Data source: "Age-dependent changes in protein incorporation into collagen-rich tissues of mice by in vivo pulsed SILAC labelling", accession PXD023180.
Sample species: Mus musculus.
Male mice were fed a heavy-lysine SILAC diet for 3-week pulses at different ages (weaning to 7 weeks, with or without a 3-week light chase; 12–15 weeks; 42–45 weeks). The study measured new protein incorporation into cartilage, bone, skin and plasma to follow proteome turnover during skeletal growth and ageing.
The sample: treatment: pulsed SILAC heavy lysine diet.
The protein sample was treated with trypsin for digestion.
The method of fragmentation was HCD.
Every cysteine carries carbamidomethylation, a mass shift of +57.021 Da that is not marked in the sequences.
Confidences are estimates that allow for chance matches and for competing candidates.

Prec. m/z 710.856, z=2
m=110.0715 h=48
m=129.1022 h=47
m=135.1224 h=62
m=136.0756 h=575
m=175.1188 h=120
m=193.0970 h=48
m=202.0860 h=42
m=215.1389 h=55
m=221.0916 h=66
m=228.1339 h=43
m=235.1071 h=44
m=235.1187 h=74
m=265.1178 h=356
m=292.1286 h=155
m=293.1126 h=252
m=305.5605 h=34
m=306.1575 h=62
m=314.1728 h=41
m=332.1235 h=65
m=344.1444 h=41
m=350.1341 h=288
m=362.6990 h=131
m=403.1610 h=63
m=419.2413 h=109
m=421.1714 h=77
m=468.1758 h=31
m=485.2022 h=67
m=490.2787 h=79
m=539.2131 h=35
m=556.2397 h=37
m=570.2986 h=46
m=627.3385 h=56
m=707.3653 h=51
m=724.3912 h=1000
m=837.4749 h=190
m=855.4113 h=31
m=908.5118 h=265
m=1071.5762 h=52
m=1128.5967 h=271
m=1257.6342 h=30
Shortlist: {"YEGYALPHAIMR": "99%"}
Elemental formula: C65H97N17O17S
Calculated mass: 1419.6969 Da
Share of listed intensity explained: 87%
Bond coverage: 11 of 11
Neutral mass: 1419.697 Da
Specificity: one end was not made by the enzyme
Residues the ladder does not order: none
Identified fragments:
m=110.0715 h=48 = immonium H
m=129.1022 h=47 = ?
m=135.1224 h=62 = ?
m=136.0756 h=575 = immonium Y
m=175.1188 h=120 = y1
m=193.0970 h=48 = int(GY-CO)
m=202.0860 h=42 = ?
m=215.1389 h=55 = ?
m=221.0916 h=66 = int(GY)
m=228.1339 h=43 = ?
m=235.1071 h=44 = int(YA)
m=235.1187 h=74 = int(PH)
m=265.1178 h=356 = a2
m=292.1286 h=155 = int(GYA)
m=293.1126 h=252 = b2
m=305.5605 h=34 = ?
m=306.1575 h=62 = y2
m=314.1728 h=41 = ?
m=332.1235 h=65 = b3-H2O
m=344.1444 h=41 = ?
m=350.1341 h=288 = b3
m=362.6990 h=131 = y6++
m=403.1610 h=63 = ?
m=419.2413 h=109 = y3
m=421.1714 h=77 = int(EGYA)
m=468.1758 h=31 = ?
m=485.2022 h=67 = ?
m=490.2787 h=79 = y4
m=539.2131 h=35 = ?
m=556.2397 h=37 = ?
m=570.2986 h=46 = ?
m=627.3385 h=56 = y5
m=707.3653 h=51 = y6-NH3
m=724.3912 h=1000 = y6
m=837.4749 h=190 = y7
m=855.4113 h=31 = ?
m=908.5118 h=265 = y8
m=1071.5762 h=52 = y9
m=1128.5967 h=271 = y10
m=1257.6342 h=30 = y11